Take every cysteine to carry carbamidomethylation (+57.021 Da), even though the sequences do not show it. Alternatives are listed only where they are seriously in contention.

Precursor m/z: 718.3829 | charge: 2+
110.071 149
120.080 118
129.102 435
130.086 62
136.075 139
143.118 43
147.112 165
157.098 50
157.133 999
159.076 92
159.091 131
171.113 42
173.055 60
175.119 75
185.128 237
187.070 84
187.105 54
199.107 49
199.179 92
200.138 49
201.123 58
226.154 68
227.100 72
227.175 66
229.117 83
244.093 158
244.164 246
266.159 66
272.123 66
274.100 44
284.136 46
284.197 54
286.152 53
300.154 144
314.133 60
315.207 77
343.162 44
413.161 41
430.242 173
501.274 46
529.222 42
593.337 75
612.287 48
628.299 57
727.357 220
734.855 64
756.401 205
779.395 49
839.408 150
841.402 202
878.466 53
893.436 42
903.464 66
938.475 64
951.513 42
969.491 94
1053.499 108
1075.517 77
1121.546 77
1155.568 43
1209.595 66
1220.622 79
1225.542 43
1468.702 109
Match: LLGVDVGGIGDAHGR
Match probability: 0.90
Modified residues: none | Chemical formula: C61H102N20O20 | Mass error: -4.6 ppm | Measured neutral mass: 1434.751 Da | Stretches of unproven order: G7-I9, G10-G14
Peak assignments: 175.119 (y1); 612.287 (y6); 839.408 (y9); 938.475 (y10); 1053.499 (y11); 1209.595 (y13); 227.175 (b2); 284.197 (b3); 199.179 (a2); 110.071 (imm(H))
Likely interfering peptide: AIDAGVDAVHKVEVPESWKNPEADAPK (4+), giving 147.112 (y1); 185.128 (b2); 244.164 (y2); 300.154 (b3); 727.357 (y7); 841.402 (y8); 1468.702 (y13)

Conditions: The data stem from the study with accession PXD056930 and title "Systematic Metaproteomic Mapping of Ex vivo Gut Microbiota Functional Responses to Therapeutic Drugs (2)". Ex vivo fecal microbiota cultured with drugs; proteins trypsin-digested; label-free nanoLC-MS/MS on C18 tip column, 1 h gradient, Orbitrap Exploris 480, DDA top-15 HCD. The protease used was trypsin. Instrument used: Orbitrap Exploris 480. Fragmentation used: HCD.